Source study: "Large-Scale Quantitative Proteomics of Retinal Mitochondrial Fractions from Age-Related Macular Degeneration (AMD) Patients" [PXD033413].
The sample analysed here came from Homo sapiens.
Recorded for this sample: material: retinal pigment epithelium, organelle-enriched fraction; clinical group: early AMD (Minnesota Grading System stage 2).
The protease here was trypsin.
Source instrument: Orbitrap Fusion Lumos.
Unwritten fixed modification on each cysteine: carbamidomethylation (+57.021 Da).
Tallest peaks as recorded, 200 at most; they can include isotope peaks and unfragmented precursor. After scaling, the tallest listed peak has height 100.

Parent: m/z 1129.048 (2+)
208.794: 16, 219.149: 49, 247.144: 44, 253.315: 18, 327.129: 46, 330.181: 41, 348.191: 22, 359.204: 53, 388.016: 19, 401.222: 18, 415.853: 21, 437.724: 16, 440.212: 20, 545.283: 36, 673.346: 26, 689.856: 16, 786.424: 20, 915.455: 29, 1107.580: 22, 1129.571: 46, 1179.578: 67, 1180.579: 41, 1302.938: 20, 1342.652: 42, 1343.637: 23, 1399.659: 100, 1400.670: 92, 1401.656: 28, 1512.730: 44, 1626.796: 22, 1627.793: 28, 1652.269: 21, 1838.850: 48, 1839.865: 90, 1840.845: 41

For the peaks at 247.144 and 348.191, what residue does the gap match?
That is a gap of 101.047, so it matches threonine (T) (residue mass 101.048).

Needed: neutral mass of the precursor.
Neutral mass: 2256.081 Da; formula: (m/z − 1.00728) × 2.

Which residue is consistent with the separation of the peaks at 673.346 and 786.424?
The peaks are 113.078 apart, matching leucine or isoleucine (L/I) with residue mass 113.084.

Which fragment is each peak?
- y(3) +PSR, 359.204
- y(4) +W, 545.283
- y(5) +Q, 673.346
- y(6) +I, 786.424
- y(11), 1399.659
- y(12) +L, 1512.730
- y(13) +N, 1626.796
- y(15) +PD, 1838.850
- b(2) +FV, 247.144
- b(3) +T, 348.191
- b(9), 915.455
- b(11) +YT, 1179.578
- b(3)-H2O, 330.181
- b(4)-H2O, 401.222
- a(2), 219.149
- internal PDN, 327.129
- internal PDNL, 440.212
- b(11) isotope, 1180.579
- y(11) isotope, 1400.670
- y(13) isotope, 1627.793
- y(15) isotope, 1839.865

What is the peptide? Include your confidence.
* FVTAPDNLGYTYEIQWPSR | very high, 99%

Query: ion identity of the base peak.
The annotation at m/z 1399.659 is y(11), which stands for the last 11 residues (GYTYEIQWPSR), charge 1+.